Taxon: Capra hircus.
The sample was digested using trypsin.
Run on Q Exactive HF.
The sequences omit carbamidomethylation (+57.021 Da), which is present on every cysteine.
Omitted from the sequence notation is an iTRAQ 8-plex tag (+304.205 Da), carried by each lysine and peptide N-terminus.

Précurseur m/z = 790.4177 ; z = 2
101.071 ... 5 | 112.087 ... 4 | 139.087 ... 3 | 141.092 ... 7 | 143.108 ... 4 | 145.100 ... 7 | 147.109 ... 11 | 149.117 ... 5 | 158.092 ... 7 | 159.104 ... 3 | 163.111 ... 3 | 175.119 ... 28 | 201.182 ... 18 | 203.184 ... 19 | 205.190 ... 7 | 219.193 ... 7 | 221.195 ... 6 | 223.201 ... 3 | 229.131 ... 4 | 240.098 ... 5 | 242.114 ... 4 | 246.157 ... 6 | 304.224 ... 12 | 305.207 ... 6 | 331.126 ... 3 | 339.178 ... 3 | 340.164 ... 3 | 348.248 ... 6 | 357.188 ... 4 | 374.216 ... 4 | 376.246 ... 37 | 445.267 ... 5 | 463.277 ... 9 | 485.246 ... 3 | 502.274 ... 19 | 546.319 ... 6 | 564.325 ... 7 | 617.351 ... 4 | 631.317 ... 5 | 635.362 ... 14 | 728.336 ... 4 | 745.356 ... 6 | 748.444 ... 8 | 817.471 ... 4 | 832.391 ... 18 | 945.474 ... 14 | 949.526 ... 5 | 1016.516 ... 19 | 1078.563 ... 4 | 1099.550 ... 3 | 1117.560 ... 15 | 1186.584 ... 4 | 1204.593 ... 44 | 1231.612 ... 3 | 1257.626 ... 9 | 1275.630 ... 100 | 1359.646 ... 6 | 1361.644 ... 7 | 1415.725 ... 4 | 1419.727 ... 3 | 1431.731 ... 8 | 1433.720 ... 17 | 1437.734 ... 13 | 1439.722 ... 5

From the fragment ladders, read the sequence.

From precursor m/z 790.4177 and charge 2+, the neutral mass comes to 1578.821 Da.

Start at 19.018 (water plus a proton) and follow the y series from the C-terminus:
y1 175.119: +156.101 = R
y2 246.157: +71.038 = A
y3 374.216: +128.059 = Q
y4 502.274: +128.058 = Q
y5 631.317: +129.043 = E
y6 745.356: +114.039 = N
y7 832.391: +87.035 = S
y8 945.474: +113.083 = L/I
y9 1016.516: +71.042 = A
y10 1117.560: +101.044 = T
y11 1204.593: +87.033 = S
Last y ion to MH+: 375.24 = A with the terminal +304.21

The b-ion series, read from the N-terminus, with a start of 1.007 (one proton):
b1 376.246: +375.239 = A with the terminal +304.21
b2 463.277: +87.031 = S
b3 564.325: +101.048 = T
b4 635.362: +71.037 = A
b5 748.444: +113.082 = L/I
b7 949.526: +201.082 = maybe N + S; order not shown
b8 1078.563: +129.037 = E

The peptide comes out as ASTALSNEQQAR, calculated mass 1578.827 Da. The masses do not tell L from I, so that choice is not read from the ladders.

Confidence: 0.99
Interpreted peaks:
* 175.119 = y1
* 246.157 = y2
* 374.216 = y3
* 502.274 = y4
* 631.317 = y5
* 745.356 = y6
* 832.391 = y7
* 945.474 = y8
* 1016.516 = y9
* 1117.560 = y10
* 1204.593 = y11
* 376.246 = b1
* 463.277 = b2
* 564.325 = b3
* 635.362 = b4
* 748.444 = b5
* 949.526 = b7
* 1078.563 = b8
* 158.092 = y1-17
* 229.131 = y2-17
* 357.188 = y3-17
* 485.246 = y4-17
* 728.336 = y6-17
* 1099.550 = y10-18
* 1186.584 = y11-18
* 445.267 = b2-18
* 546.319 = b3-18
* 617.351 = b4-18
* 817.471 = b6-18
* 348.248 = a1
* 331.126 = internal SNE
* 101.071 = Q immonium
* 112.087 = R-17 immonium